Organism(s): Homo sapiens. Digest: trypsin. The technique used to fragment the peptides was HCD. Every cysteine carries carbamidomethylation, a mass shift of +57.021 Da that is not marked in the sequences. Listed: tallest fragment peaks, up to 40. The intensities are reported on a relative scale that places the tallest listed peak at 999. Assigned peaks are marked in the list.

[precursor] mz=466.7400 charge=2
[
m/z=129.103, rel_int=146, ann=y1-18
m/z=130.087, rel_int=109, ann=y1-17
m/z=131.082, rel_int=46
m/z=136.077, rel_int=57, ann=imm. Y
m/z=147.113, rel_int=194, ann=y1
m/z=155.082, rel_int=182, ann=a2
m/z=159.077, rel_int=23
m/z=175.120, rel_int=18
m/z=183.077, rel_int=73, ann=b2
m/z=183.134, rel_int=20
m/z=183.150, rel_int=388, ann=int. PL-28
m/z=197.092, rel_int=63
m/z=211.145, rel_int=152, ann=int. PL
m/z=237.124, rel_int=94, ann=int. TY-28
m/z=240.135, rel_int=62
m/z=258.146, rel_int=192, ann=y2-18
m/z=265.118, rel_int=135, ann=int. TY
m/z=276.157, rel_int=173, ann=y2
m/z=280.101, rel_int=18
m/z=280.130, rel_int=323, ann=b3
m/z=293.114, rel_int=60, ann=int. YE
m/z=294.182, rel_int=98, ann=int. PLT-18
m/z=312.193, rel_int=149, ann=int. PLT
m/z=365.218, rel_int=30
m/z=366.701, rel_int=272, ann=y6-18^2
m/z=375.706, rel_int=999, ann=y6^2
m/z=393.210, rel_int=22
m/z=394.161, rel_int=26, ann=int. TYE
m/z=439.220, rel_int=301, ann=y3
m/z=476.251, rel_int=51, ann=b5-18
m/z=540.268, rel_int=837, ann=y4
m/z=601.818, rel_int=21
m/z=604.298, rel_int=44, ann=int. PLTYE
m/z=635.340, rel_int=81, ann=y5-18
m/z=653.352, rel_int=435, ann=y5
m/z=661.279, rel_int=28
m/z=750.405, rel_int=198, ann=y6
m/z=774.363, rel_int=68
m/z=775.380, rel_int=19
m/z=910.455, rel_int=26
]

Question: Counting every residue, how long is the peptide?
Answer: The peptide is 8 residues long.

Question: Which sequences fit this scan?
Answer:
1) [Gln->pyro-Glu]-QAPLTYEK (prob. 99%)

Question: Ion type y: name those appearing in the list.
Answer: y1, y2, y3, y4, y5 and y6.

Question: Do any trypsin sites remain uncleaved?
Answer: No missed cleavages.

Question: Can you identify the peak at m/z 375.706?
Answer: The ion y6^2 accounts for m/z 375.706: the last 6 residues (PLTYEK), charge 2+.